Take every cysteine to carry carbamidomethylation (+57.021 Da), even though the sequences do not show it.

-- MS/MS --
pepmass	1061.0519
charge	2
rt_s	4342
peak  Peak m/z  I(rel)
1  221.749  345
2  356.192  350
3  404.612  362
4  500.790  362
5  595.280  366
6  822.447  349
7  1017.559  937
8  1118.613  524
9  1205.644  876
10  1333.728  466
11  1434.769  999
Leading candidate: TITGWQTQSTPVLLAYGER (confidence 0.90)
Modifications: none
Theoretical neutral mass: 2120.0902 Da
Error: -0.5 ppm
Assignments: 595.280 -> y5+, 1017.559 -> y9+, 1118.613 -> y10+, 1205.644 -> y11+, 1333.728 -> y12+, 1434.769 -> y13+

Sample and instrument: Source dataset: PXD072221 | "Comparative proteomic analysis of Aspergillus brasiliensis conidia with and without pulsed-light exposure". Source species: Aspergillus brasiliensis CBS 101740. The sample: strain: CBS 101740; material: conidia; treatment: untreated control; dose: 0 J/cm2. Proteolysis was carried out with trypsin. Acquisition instrument: Q Exactive HF.